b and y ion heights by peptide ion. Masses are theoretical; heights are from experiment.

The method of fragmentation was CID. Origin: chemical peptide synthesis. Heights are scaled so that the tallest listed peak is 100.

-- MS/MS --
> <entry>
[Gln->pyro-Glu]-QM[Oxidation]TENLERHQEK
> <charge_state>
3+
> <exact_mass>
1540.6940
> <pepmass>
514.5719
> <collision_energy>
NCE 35
m/z 716.292 (2) (b6)
m/z 698.302 (15) (b11^2+)
m/z 697.374 (2) (y5)
m/z 642.321 (100) (y10^2+)
m/z 633.780 (15) (b10^2+)
m/z 603.208 (3) (b5)
m/z 591.797 (18) (y9^2+)
m/z 569.751 (2) (b9^2+)
m/z 541.273 (3) (y4)
m/z 527.275 (24) (y8^2+)
m/z 489.165 (2) (b4)
m/z 470.254 (9) (y7^2+)
m/z 413.712 (6) (y6^2+)
m/z 404.214 (3) (y3)
m/z 360.122 (8) (b3)
m/z 349.191 (9) (y5^2+)
m/z 259.075 (14) (b2)

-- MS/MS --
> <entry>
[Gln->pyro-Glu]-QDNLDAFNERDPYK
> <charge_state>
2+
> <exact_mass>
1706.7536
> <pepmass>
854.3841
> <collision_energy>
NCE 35
m/z 1561.655 (8) (b13)
m/z 1398.592 (1) (b12)
m/z 1301.539 (100) (b11)
m/z 1254.575 (4) (y10)
m/z 1186.512 (3) (b10)
m/z 1139.548 (8) (y9)
m/z 1068.511 (9) (y8)
m/z 1030.411 (5) (b9)
m/z 921.442 (10) (y7)
m/z 807.400 (5) (y6)
m/z 787.326 (2) (b7)
m/z 781.331 (2) (b13^2+)
m/z 741.355 (40) (y12^2+)
m/z 684.333 (5) (y11^2+)
m/z 678.357 (11) (y5)
m/z 640.257 (7) (b6)
m/z 627.791 (6) (y10^2+)
m/z 570.278 (49) (y9^2+)
m/z 569.220 (10) (b5)
m/z 534.759 (1) (y8^2+)
m/z 522.256 (3) (y4)
m/z 454.193 (6) (b4)
m/z 407.229 (53) (y3)
m/z 341.109 (8) (b3)
m/z 310.176 (3) (y2)

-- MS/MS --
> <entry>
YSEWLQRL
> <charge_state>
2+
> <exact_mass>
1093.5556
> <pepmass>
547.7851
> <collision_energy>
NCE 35
m/z 963.468 (11) (b7)
m/z 931.500 (17) (y7)
m/z 844.468 (65) (y6)
m/z 807.367 (13) (b6)
m/z 715.425 (84) (y5)
m/z 679.309 (22) (b5)
m/z 566.225 (20) (b4)
m/z 529.346 (100) (y4)
m/z 482.238 (85) (b7^2+)
m/z 466.253 (3) (y7^2+)
m/z 422.737 (7) (y6^2+)
m/z 416.262 (90) (y3)
m/z 380.145 (17) (b3)
m/z 358.216 (2) (y5^2+)
m/z 288.203 (45) (y2)
m/z 265.176 (1) (y4^2+)
m/z 251.103 (24) (b2)

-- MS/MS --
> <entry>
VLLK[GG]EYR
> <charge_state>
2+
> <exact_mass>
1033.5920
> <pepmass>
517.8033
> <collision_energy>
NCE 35
m/z 935.531 (3) (y6)
m/z 860.488 (7) (b6)
m/z 822.447 (65) (y5)
m/z 709.363 (44) (y4)
m/z 697.424 (16) (b5)
m/z 568.382 (11) (b4)
m/z 468.269 (31) (y6^2+)
m/z 467.225 (26) (y3)
m/z 411.727 (100) (y5^2+)
m/z 355.185 (3) (y4^2+)
m/z 349.216 (2) (b5^2+)
m/z 338.182 (31) (y2)
m/z 326.244 (6) (b3)
m/z 213.160 (22) (b2)
m/z 175.119 (4) (y1)

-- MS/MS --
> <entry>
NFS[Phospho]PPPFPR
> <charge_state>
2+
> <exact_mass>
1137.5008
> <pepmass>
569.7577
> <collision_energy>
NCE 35
m/z 877.397 (28) (y7)
m/z 867.344 (9) (b7)
m/z 710.398 (100) (y6)
m/z 623.223 (1) (b5)
m/z 613.346 (6) (y5)
m/z 526.170 (3) (b4)
m/z 516.293 (10) (y4)
m/z 512.736 (38) (y8^2+)
m/z 439.202 (5) (y7^2+)
m/z 429.117 (69) (b3)
m/z 419.240 (3) (y3)
m/z 355.703 (19) (y6^2+)
m/z 272.172 (17) (y2)
m/z 262.119 (18) (b2)
m/z 175.119 (4) (y1)

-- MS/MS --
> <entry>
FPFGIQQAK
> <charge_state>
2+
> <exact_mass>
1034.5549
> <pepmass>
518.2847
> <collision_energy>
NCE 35
m/z 889.457 (14) (b8)
m/z 888.494 (10) (y8)
m/z 818.420 (5) (b7)
m/z 791.441 (100) (y7)
m/z 690.361 (5) (b6)
m/z 644.373 (69) (y6)
m/z 587.351 (12) (y5)
m/z 562.302 (8) (b5)
m/z 474.267 (19) (y4)
m/z 449.218 (5) (b4)
m/z 396.224 (29) (y7^2+)
m/z 392.197 (15) (b3)
m/z 346.208 (7) (y3)
m/z 245.128 (27) (b2)
m/z 218.150 (5) (y2)

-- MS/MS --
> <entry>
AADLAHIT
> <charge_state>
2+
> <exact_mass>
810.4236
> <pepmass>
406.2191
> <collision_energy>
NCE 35
m/z 740.394 (4) (y7)
m/z 692.373 (16) (b7)
m/z 669.357 (100) (y6)
m/z 579.289 (5) (b6)
m/z 554.330 (22) (y5)
m/z 442.230 (17) (b5)
m/z 441.246 (48) (y4)
m/z 371.193 (30) (b4)
m/z 370.208 (11) (y3)
m/z 346.690 (7) (b7^2+)
m/z 335.182 (9) (y6^2+)
m/z 258.108 (22) (b3)
m/z 233.150 (6) (y2)
m/z 143.081 (25) (b2)
m/z 120.066 (3) (y1)

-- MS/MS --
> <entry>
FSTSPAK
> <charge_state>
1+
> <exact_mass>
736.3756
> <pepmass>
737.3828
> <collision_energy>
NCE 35
m/z 591.277 (8) (b6)
m/z 590.314 (11) (y6)
m/z 520.240 (3) (b5)
m/z 503.282 (25) (y5)
m/z 423.187 (5) (b4)
m/z 402.235 (25) (y4)
m/z 315.203 (100) (y3)
m/z 235.108 (2) (b2)
m/z 218.150 (3) (y2)